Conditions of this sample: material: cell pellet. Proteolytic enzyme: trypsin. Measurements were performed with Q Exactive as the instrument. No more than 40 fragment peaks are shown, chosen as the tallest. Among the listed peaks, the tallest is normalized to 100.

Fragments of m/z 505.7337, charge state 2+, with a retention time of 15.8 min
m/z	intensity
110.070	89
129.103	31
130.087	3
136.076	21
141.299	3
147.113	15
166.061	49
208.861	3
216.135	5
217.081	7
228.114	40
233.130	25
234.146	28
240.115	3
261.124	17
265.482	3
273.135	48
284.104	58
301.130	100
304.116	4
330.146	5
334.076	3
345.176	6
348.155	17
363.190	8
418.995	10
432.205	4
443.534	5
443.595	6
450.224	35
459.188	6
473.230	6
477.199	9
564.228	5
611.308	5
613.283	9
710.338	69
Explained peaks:
b2 301.13
imm. H 110.07
y6 710.34
a2 273.14
y4 450.22
y1-H2O 129.10
y2 234.15
int. PY-CO 233.13
imm. Y 136.08
int. PY 261.12
int. PYS 348.16
y1 147.11
y5 613.28
int. PYSE 477.20
y3 363.19
int. SE 217.08
y3-H2O 345.18
int. PYS-H2O 330.15
y2-H2O 216.14
int. PYSES 564.23
int. SES 304.12
y4-H2O 432.21
y1-NH3 130.09
Sequence: YHPYSESK
Conf.: very high, 99%
Alternative assignments: none
Elemental formula: C46H63N11O15
Calculated monoisotopic mass: 1009.4505 Da
Mass error: +2.3 ppm
Matched intensity: 74%
Backbone bonds with an ion: 6 of 7
Observed mass: 1009.453 Da